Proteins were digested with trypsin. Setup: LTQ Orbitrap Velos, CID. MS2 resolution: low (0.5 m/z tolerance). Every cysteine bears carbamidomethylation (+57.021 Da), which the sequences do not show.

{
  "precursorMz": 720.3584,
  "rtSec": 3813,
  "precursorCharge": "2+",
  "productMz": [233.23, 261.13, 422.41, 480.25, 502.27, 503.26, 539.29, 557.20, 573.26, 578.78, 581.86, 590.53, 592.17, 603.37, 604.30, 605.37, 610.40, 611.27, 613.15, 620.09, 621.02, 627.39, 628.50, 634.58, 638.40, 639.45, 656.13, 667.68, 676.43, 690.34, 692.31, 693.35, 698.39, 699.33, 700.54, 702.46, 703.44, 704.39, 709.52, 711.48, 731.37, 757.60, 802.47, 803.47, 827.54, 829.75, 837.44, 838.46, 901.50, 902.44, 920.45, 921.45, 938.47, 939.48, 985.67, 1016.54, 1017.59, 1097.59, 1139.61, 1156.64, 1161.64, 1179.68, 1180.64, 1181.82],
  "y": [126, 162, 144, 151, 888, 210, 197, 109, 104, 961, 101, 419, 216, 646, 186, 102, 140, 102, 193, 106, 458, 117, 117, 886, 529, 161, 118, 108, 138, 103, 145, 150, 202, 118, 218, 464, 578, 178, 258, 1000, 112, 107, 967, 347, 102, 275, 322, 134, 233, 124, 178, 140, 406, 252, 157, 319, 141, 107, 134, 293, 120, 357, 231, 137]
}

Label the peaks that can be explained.
| m/z | ion |
|---|---|
| 502.27 | y4 |
| 603.37 | y5 |
| 731.37 | y6 |
| 802.47 | y7 |
| 901.50 | y8 |
| 1016.54 | y9 |
| 1179.68 | y10 |
| 590.53 | y10 2+ |
| 261.13 | b2 |
| 539.29 | b4 |
| 638.40 | b5 |
| 709.52 | b6 |
| 837.44 | b7 |
| 938.47 | b8 |
| 1161.64 | y10-H2O |
| 920.45 | b8-H2O |
| 233.23 | a2 |
| 610.40 | a5 |
| 711.48 | precursor-H2O 2+ |
| 503.26 | y4 isotope |
| 604.30 | y5 isotope |
| 639.45 | b5 isotope |
| 803.47 | y7 isotope |
| 838.46 | b7 isotope |
| 902.44 | y8 isotope |
| 939.48 | b8 isotope |
| 1180.64 | y10 isotope |

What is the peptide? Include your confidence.
FLYDVAQTPEEK
Conf.: 99%